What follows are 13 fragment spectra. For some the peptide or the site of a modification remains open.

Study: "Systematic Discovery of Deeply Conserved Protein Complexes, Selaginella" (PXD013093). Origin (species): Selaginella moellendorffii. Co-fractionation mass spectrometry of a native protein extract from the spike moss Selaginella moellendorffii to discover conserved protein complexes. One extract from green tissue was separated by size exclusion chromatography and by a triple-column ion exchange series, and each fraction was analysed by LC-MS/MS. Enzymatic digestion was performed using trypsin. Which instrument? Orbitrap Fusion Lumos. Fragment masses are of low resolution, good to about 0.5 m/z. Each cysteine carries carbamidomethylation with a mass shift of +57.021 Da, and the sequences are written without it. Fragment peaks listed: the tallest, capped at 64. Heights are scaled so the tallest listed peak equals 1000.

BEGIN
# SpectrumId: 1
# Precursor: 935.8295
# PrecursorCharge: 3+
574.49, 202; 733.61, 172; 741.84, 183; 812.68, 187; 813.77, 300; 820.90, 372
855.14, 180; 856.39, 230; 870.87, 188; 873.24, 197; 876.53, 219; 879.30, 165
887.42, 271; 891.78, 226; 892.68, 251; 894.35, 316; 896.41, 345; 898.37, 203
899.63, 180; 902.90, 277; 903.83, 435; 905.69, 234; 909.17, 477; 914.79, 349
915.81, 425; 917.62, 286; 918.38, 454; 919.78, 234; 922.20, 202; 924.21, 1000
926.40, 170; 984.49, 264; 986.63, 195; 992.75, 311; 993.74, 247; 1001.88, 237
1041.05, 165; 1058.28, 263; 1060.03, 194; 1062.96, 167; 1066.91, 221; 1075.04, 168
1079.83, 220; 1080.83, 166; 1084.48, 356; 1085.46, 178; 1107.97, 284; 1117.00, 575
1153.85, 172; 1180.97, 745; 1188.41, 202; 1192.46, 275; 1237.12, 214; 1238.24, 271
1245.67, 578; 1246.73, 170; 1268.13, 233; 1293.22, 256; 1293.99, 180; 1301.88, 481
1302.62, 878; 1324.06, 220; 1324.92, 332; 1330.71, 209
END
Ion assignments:
574.49 y_5
813.77 b_17^2
876.53 y_18^2
905.69 y_8
992.75 y_9
993.74 y_9 13C
1079.83 y_10
1080.83 y_10 13C
1107.97 b_23-18^2
1117.00 b_23^2
1153.85 b_11
1180.97 b_24^2 or y_11
1301.88 b_26^2
1324.06 b_13
1324.92 y_13
Match: AVELVKPGM(ox)IVGLGTGSTSSM(ox)AIQELGK (confidence 0.90)

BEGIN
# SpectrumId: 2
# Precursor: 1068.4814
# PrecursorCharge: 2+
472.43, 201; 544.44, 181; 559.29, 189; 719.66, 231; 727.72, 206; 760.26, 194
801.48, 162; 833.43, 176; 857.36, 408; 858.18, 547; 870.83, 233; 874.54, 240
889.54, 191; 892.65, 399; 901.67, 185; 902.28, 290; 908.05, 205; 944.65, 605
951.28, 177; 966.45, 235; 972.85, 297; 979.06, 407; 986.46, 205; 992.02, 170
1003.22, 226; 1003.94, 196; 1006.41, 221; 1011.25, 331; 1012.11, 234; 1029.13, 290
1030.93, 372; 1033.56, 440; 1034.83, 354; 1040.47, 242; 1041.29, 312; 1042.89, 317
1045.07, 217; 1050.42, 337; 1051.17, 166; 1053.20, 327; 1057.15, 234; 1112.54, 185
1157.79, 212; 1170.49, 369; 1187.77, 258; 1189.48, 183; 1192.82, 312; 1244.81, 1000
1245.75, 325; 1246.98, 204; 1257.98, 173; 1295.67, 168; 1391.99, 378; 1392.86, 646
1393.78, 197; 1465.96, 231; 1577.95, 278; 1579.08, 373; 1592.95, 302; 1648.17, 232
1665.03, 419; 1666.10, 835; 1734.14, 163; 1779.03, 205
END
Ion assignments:
472.43 b_5
544.44 y_4
874.54 b_9-18
889.54 y_17^2
892.65 b_9
944.65 y_9
1187.77 y_11
1192.82 b_12
1244.81 y_12
1245.75 y_12 13C
1391.99 y_13
1577.95 y_15
1592.95 b_17
1665.03 y_16
Match: GSDVISGEFGNEGSGAQSYFK (confidence 0.90)

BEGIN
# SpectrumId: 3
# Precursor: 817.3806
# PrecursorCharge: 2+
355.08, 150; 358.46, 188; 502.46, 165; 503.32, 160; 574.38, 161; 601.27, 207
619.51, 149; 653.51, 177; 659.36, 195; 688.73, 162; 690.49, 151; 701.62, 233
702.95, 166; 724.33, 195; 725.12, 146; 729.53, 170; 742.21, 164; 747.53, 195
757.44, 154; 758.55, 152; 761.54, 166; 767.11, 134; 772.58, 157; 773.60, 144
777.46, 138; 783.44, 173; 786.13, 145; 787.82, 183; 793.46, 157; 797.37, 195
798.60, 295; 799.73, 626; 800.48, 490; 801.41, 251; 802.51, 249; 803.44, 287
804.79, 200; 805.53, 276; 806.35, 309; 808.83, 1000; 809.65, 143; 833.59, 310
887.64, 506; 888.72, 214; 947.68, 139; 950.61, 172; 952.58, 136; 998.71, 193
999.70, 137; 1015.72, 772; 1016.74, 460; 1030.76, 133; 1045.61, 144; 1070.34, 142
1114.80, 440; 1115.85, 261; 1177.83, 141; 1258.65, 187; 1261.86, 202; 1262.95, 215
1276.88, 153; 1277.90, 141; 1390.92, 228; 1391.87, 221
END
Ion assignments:
358.46 y_3
502.46 b_4-18
619.51 b_5
701.62 y_6
729.53 b_6-18
747.53 b_6
772.58 y_7
808.83 p-18^2
887.64 y_8
888.72 y_8 13C
998.71 y_9-17
999.70 y_9-17 13C
1015.72 y_9
1016.74 y_9 13C
1045.61 b_9-17
1114.80 y_10
1115.85 y_10 13C
1177.83 b_10
1261.86 y_11
1276.88 b_11
1277.90 b_11 13C
1390.92 b_12
1391.87 b_12 13C
Match: EGWFVQDAEDVNPK (confidence 0.99)

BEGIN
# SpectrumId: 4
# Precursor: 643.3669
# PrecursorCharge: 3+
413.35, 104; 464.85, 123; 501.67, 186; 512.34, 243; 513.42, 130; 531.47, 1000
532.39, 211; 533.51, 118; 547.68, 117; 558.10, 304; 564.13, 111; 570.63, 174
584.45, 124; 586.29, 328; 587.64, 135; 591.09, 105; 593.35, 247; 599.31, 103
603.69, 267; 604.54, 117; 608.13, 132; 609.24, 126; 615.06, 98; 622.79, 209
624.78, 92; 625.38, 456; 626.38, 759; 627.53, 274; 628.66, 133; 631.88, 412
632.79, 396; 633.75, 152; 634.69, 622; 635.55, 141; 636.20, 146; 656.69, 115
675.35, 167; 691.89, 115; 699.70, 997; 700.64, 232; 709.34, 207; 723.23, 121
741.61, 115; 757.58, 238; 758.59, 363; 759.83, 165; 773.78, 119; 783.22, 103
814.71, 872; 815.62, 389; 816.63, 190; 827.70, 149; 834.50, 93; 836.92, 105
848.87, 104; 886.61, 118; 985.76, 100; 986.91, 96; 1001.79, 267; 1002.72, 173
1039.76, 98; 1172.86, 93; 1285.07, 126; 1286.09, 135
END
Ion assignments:
413.35 b_4
501.67 b_10^2
512.34 b_5
531.47 y_5
532.39 y_5 13C
558.10 b_11^2
586.29 y_12^2 or b_12^2
699.70 b_14^2
709.34 y_14^2
741.61 b_7-17
757.58 y_7
758.59 b_7 or y_15^2
814.71 y_8
815.62 y_8 13C
1001.79 b_10
1002.72 b_10 13C
1285.07 b_13
Match: ANNLVFVSGVLGLIPETGK (confidence 0.99)

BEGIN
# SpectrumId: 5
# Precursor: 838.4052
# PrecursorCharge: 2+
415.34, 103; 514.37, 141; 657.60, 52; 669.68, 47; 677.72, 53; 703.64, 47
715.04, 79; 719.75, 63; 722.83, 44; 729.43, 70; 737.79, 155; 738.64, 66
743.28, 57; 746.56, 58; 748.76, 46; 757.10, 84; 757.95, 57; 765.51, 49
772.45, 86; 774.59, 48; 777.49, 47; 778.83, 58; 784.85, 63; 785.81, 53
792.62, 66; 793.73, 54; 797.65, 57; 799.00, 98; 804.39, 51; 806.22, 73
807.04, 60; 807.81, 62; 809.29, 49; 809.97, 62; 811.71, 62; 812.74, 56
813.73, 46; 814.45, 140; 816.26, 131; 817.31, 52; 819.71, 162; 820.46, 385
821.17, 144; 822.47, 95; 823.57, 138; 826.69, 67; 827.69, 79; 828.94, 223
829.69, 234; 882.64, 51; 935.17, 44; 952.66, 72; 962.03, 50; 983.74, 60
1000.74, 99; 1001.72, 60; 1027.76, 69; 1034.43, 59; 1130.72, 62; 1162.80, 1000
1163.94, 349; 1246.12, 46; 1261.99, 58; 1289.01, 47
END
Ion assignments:
415.34 b_4
514.37 b_5
823.57 y_7
829.69 p-18^2
952.66 y_8
1162.80 y_10
1163.94 y_10 13C
Match: VDAEVPIEETM(ox)GELK (confidence 0.75)

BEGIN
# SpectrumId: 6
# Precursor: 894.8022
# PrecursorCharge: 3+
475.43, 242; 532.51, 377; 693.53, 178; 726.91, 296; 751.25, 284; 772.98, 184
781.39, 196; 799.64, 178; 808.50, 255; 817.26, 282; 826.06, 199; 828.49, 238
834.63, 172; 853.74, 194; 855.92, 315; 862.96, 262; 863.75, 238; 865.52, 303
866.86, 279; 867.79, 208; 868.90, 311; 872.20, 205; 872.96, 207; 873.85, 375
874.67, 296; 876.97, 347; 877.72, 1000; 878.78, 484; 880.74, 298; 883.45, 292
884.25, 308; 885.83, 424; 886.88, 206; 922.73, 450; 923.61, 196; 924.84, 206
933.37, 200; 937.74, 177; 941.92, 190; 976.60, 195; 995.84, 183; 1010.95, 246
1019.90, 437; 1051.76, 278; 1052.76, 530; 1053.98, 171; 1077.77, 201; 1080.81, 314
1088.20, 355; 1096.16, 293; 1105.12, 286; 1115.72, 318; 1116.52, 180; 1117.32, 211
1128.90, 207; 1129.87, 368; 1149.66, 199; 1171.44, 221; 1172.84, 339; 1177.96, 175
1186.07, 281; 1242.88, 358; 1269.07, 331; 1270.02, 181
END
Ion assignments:
475.43 y_4
532.51 y_5
751.25 b_15-18^2
808.50 y_7
865.52 y_8
872.20 b_17-18^2
922.73 y_9
923.61 y_9 13C
976.60 b_9
1019.90 b_20^2
1051.76 y_10
1077.77 b_10
1128.90 y_22^2
1269.07 b_25^2
Match: VTILDESSMTIGASLIEGGYLGSQLK (confidence 0.90)

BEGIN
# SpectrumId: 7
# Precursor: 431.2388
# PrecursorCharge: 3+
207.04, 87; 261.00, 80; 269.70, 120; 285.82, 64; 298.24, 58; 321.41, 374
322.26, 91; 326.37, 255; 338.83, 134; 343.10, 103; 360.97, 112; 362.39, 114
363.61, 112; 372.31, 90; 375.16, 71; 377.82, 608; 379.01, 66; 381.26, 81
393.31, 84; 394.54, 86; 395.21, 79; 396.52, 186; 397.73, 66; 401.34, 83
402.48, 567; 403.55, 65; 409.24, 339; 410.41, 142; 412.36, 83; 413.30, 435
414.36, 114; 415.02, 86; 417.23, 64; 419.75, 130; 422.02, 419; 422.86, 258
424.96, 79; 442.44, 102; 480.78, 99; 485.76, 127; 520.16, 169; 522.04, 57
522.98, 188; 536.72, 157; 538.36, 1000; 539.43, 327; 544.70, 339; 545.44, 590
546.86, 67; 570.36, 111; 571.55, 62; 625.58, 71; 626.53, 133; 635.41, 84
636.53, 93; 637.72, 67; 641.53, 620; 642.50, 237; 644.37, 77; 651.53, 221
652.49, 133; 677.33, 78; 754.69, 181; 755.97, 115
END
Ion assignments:
285.82 b_5^2
321.41 b_6^2
326.37 y_5^2
377.82 b_7^2
409.24 y_3
442.44 b_8^2
538.36 y_4
539.43 y_4 13C
546.86 y_9^2
570.36 b_5
641.53 b_6
642.50 b_6 13C
651.53 y_5
Match: KALQEAIESFR (confidence 0.99)

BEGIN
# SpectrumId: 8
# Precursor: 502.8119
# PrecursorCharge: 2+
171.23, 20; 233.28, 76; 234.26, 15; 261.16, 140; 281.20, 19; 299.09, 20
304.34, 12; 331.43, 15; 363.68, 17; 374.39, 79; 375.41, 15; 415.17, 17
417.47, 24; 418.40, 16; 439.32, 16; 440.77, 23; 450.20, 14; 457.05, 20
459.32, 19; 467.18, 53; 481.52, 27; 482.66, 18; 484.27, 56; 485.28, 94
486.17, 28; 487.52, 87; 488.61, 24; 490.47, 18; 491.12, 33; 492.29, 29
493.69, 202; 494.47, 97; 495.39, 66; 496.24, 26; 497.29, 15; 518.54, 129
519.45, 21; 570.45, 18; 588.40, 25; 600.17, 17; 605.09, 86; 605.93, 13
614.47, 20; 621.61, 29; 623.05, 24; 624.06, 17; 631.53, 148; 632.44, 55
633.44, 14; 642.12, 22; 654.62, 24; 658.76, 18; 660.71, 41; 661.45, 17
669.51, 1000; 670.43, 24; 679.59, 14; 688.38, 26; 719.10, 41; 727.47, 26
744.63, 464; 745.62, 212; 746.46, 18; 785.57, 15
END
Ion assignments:
233.28 a_2
261.16 b_2
374.39 b_3
375.41 b_3 13C
417.47 y_3
487.52 b_4
488.61 b_4 13C
518.54 y_4
519.45 y_4 13C
588.40 b_5
631.53 y_5
632.44 y_5 13C
744.63 y_6
745.62 y_6 13C
Match: FILLTLER (confidence 0.99)

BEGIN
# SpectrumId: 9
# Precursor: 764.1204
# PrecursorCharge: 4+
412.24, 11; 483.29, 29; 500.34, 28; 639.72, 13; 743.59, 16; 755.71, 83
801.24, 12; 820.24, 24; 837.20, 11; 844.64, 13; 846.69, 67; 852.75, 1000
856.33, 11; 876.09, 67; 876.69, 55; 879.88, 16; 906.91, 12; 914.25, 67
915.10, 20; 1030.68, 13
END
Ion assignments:
483.29 b_6-17
500.34 b_6
876.09 y_27^3
914.25 y_28^3
Match: AGDANAPGGGTIENAPHGTVHVWTGSAAAPNR (confidence 0.45) or AGDANAPGGGTLENAPHGTVHVWTGSAAAPNR (confidence 0.45)

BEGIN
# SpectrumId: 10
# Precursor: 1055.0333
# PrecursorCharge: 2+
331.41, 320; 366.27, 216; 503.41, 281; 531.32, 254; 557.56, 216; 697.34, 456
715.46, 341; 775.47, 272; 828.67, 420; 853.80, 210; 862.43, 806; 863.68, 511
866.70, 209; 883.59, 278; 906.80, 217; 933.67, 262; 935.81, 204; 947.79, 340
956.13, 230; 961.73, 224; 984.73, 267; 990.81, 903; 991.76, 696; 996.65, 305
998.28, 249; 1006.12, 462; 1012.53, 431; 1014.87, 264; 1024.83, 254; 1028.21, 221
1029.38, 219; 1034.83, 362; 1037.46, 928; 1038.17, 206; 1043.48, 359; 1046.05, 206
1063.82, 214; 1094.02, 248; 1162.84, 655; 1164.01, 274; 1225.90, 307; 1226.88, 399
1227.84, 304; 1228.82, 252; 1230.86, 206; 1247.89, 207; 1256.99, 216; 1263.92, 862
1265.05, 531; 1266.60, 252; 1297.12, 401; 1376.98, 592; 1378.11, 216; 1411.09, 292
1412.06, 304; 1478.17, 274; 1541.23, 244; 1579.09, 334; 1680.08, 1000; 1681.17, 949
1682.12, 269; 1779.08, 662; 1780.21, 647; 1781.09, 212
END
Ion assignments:
331.41 y_3
366.27 b_4-18
503.41 a_5
531.32 b_5
715.46 b_7-18
828.67 b_8-18
933.67 y_8
935.81 y_18^2
947.79 b_9
990.81 y_9
991.76 y_9 13C
1046.05 p-18^2
1162.84 y_11
1164.01 y_11 13C
1263.92 y_12
1265.05 y_12 13C
1376.98 y_13
1378.11 y_13 13C
1478.17 y_14
1579.09 y_15
1680.08 b_16
1681.17 b_16 13C
1779.08 b_17
1780.21 b_17 13C
Match: (pyro)-QQSGFTTLTGDGFKLDVPSK (confidence 0.99)

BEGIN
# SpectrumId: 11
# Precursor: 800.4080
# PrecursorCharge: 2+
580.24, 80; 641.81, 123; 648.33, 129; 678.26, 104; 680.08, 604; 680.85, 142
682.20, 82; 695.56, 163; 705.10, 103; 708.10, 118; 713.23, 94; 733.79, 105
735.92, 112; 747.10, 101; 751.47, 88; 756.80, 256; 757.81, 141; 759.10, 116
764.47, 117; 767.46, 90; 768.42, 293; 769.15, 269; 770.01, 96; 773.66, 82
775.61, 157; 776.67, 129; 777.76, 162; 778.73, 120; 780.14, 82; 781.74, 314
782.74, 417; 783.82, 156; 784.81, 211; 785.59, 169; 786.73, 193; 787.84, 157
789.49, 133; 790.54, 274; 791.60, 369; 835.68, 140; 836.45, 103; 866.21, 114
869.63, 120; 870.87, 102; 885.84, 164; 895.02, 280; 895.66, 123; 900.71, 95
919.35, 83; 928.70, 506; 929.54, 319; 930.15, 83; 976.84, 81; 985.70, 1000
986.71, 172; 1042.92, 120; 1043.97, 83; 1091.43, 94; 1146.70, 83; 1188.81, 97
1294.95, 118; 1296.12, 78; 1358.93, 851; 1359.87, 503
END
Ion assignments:
680.08 y_11^2
791.60 p-18^2
869.63 y_7
1146.70 y_9
1358.93 y_11
1359.87 y_11 13C
Match: LKPDNYLVM(ox)AEYK (confidence 0.90)

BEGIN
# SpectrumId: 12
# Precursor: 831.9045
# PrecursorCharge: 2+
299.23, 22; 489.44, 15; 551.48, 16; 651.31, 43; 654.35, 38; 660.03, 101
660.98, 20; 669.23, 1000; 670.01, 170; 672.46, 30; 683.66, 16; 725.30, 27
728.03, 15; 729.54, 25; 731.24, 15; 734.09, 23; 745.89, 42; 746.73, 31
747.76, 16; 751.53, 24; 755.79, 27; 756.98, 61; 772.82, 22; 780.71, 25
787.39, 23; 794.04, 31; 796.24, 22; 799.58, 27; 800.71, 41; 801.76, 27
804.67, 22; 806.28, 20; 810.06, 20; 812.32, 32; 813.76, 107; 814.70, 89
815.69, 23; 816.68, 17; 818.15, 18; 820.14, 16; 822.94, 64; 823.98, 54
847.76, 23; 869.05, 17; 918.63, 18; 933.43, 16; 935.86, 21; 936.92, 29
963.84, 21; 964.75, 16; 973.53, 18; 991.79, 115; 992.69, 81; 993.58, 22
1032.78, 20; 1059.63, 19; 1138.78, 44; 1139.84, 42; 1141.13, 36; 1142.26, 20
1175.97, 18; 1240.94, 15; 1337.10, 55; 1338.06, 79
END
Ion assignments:
299.23 a_2
660.03 y_13-18^2
669.23 y_13^2
672.46 b_5
847.76 y_8
991.79 y_10
992.69 y_10 13C
1138.78 y_11
1337.10 y_13
Match: YYPTFGSTGSLDVQK (confidence 0.99)

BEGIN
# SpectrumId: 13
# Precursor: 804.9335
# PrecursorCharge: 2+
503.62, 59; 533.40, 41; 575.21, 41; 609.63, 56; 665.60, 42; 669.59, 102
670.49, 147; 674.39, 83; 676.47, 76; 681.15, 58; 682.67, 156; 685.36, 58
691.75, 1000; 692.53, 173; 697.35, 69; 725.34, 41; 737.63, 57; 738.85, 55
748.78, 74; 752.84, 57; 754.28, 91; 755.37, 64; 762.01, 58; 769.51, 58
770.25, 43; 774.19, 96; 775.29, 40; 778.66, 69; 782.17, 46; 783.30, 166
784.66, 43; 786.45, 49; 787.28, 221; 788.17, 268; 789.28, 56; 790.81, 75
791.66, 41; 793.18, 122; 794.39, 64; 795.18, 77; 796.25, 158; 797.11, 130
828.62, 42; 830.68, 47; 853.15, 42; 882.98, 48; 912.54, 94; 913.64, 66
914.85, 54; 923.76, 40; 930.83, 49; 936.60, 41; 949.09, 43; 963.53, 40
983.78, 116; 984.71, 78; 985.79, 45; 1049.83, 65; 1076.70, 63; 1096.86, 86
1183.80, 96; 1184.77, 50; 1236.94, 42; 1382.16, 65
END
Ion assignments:
533.40 y_5
669.59 a_7
670.49 y_6
682.67 y_13-18^2
691.75 y_13^2
783.30 y_7
796.25 p-18^2
912.54 y_8
913.64 y_8 13C
983.78 y_9
984.71 y_9 13C
1076.70 b_10
1096.86 y_10
1183.80 y_11
1184.77 y_11 13C
Match: LNPTSIAEIHSALDK (confidence 0.99)